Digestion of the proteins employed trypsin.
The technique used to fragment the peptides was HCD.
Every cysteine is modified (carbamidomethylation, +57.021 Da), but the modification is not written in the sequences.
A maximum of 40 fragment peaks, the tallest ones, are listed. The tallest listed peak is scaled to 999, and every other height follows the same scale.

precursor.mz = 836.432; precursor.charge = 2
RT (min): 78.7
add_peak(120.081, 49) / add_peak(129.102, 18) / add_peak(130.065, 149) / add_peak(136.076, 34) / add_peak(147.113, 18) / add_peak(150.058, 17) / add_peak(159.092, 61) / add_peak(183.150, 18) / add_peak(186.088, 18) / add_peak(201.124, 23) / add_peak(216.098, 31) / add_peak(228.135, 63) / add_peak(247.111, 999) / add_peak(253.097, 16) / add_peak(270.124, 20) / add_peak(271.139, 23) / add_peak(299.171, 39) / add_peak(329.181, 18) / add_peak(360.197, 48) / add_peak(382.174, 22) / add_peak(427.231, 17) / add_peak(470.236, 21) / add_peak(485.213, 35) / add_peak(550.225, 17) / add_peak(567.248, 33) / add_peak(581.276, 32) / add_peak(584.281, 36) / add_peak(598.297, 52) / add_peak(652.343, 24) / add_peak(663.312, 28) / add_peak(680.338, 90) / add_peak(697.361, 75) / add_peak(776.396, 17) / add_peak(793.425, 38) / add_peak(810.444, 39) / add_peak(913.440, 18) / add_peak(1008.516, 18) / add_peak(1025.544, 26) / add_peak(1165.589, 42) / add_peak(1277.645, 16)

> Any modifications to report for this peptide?
No, nothing to report.

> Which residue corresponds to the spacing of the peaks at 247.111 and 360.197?
Subtraction gives 113.086, which matches the residue mass of leucine or isoleucine (L/I) (113.084).

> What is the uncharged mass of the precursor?
1670.849 Da, calculated as (m/z − 1.00728) × 2.

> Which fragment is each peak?
150.06 → y(1)+
159.09 → imm(W)
186.09 → int NA
201.12 → int LS
216.10 → int SQ
228.14 → b(2)+
247.11 → y(2)+
271.14 → int GNV
299.17 → b(3)+
329.18 → int LSQ
360.20 → y(3)+
427.23 → b(4)+
581.28 → b(6)-NH3+
598.30 → b(6)+
680.34 → b(7)-NH3+
697.36 → b(7)+
793.43 → b(8)-NH3+
810.44 → b(8)+
1008.52 → b(10)-NH3+
1025.54 → b(10)+

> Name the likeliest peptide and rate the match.
1. INAQGNVLSQWTLPM, probability 99%

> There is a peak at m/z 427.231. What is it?
It is b(4)+ at m/z 427.231: the first 4 residues (INAQ), charge 1+.

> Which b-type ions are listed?
b2, b3, b4, b6, b7, b8 and b10.

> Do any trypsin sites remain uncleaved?
None were missed.

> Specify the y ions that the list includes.
y1, y2 and y3.